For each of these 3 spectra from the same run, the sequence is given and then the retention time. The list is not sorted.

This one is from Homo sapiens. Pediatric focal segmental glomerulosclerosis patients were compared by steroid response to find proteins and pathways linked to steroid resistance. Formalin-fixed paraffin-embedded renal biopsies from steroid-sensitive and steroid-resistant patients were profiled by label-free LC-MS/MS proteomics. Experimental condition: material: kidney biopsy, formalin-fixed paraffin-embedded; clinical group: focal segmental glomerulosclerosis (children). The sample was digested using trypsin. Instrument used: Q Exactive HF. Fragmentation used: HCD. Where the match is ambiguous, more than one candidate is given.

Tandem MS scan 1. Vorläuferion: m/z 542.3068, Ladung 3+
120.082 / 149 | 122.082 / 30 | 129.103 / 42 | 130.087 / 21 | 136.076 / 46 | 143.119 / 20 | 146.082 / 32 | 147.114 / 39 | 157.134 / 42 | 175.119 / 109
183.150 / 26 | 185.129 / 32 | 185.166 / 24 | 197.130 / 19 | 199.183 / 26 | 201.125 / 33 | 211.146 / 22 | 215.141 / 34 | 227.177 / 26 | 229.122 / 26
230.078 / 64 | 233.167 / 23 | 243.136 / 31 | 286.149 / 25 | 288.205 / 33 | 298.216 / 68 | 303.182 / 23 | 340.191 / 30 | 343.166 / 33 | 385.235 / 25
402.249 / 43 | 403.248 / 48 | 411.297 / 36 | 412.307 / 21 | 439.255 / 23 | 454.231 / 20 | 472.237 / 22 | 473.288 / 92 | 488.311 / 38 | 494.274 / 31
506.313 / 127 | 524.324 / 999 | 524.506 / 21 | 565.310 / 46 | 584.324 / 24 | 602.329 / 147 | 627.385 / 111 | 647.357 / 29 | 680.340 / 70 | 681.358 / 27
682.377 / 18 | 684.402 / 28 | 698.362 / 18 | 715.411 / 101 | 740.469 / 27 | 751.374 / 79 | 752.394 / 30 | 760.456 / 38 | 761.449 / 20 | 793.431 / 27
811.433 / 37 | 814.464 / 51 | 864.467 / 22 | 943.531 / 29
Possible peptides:
1. LAGTQ[Deamidated]PLEVLEAVQR, probability 85%
Ion assignments: 175.119 [y1], 303.182 [y2], 402.249 [y3], 473.288 [y4], 602.329 [y5], 715.411 [y6], 814.464 [y7], 943.531 [y8], 185.129 [b2], 472.237 [b5], 682.377 [b7], 811.433 [b8], 286.149 [y2-NH3], 584.324 [y5-H2O], 454.231 [b5-H2O], 157.134 [a2], 439.255 [internal PLEV]
Elution time: 52.8 minutes

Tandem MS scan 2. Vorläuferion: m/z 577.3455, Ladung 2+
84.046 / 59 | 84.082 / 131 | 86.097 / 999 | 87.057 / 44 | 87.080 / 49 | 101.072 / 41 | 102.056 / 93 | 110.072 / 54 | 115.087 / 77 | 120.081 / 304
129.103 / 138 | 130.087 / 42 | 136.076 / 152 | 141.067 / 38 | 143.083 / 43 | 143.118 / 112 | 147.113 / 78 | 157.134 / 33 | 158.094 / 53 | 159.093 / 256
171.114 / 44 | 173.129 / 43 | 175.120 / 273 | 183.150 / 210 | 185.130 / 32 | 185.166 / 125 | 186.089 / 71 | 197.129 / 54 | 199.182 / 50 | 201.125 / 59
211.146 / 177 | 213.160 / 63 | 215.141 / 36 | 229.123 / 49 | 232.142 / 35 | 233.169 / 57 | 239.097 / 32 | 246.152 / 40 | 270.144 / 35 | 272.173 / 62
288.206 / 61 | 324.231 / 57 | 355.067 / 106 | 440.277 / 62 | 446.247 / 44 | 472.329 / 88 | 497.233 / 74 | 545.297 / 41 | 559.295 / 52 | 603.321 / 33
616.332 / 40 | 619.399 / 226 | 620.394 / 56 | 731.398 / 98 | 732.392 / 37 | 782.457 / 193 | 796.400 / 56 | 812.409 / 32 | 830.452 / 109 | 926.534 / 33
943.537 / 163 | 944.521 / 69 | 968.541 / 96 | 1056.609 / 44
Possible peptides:
1. PLLVQELWR, probability 98%
Ion assignments: 175.120 [y1], 603.321 [y4], 830.452 [y6], 943.537 [y7], 1056.609 [y8], 211.146 [b2], 324.231 [b3], 158.094 [y1-NH3], 183.150 [a2], 84.046 [imm E-H2O], 86.097 [imm L/I], 101.072 [imm Q], 102.056 [imm E], 159.093 [imm W]
Elution time: 53.2 minutes

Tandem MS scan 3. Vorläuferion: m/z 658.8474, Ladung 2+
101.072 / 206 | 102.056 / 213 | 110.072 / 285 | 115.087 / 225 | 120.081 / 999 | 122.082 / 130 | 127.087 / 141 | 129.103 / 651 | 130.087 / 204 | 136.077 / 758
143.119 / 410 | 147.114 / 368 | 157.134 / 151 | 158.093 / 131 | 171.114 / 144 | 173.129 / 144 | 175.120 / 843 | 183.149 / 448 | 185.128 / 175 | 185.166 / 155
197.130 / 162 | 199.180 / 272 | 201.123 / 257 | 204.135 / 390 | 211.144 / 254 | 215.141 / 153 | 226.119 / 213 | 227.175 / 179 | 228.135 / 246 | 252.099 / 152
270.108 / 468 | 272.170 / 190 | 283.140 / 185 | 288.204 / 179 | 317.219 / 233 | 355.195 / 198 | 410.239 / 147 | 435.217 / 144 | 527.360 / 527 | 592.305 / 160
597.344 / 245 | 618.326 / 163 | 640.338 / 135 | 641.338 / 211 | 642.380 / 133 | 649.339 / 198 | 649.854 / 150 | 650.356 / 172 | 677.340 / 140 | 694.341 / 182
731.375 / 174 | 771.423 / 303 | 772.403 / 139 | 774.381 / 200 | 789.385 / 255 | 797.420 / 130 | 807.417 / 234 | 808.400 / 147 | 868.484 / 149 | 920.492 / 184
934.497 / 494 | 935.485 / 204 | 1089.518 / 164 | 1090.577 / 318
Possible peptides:
1. DGPLYQ[Deamidated]DPLLGK, probability 99%
Ion assignments: 147.114 [y1], 204.135 [y2], 317.219 [y3], 527.360 [y5], 642.380 [y6], 771.423 [y7], 934.497 [y8], 270.108 [b3], 129.103 [y1-H2O], 130.087 [y1-NH3], 252.099 [b3-H2O], 136.077 [imm Y]
Elution time: 39.3 minutes